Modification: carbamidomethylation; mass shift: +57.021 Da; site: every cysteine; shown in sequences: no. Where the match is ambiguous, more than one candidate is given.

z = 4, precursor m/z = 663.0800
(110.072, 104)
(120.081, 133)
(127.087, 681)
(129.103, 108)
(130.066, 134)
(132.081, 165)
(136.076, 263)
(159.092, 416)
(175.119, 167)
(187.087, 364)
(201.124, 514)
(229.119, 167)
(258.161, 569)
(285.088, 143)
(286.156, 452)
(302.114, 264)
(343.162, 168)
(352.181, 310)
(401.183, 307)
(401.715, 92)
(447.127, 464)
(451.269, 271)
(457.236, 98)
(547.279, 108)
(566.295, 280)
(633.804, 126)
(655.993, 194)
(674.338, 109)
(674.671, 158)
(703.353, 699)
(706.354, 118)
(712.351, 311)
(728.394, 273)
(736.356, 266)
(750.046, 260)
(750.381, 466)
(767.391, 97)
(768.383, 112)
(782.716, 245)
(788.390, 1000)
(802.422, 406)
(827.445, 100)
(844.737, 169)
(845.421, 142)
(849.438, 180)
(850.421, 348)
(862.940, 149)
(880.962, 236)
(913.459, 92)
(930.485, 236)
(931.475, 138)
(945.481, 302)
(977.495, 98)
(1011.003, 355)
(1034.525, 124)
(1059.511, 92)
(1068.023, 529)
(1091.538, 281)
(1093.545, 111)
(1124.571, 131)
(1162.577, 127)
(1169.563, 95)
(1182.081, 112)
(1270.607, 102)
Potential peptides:
- VWDLNMEARPIETYQVHDYLR at M+1 (prob. 90%)
Mods: none | Elemental formula: C119H178N32O35S | Matched intensity: 67% | Protein: Serine/threonine-protein phosphatase 2A 55 kDa regulatory subunit B gamma isoform (PPP2R2C, Q9Y2T4) | Protein positions: 306-326 | Species: Homo sapiens
Assigned peaks: 175.119 y1, 451.269 y3, 566.295 y4, 703.353 y5, 352.181 y5(2+), 802.422 y6, 401.715 y6(2+), 930.485 y7, 1093.545 y8, 547.279 y8(2+), 767.391 y12(2+), 880.962 y14(2+), 945.481 y15(2+), 1011.003 y16(2+), 674.338 y16(3+), 1068.023 y17(2+), 712.351 y17(3+), 1124.571 y18(2+), 750.046 y18(3+), 1182.081 y19(2+), 788.390 y19(3+), 850.421 y20(3+), 286.156 b2, 401.183 b3, 913.459 y7-17, 457.236 y7-17(2+), 1059.511 y17-17(2+), 258.161 a2, 201.124 internal-DL-28, 229.119 internal-DL, 302.114 internal-WD, 343.162 internal-DLN, 110.072 immonium H, 136.076 immonium Y, 159.092 immonium W, 674.671 y16(3+)+i, 750.381 y18(3+)+i

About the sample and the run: Sample from Homo sapiens. Proteins were cut into peptides with trypsin. Fragmentation type: HCD.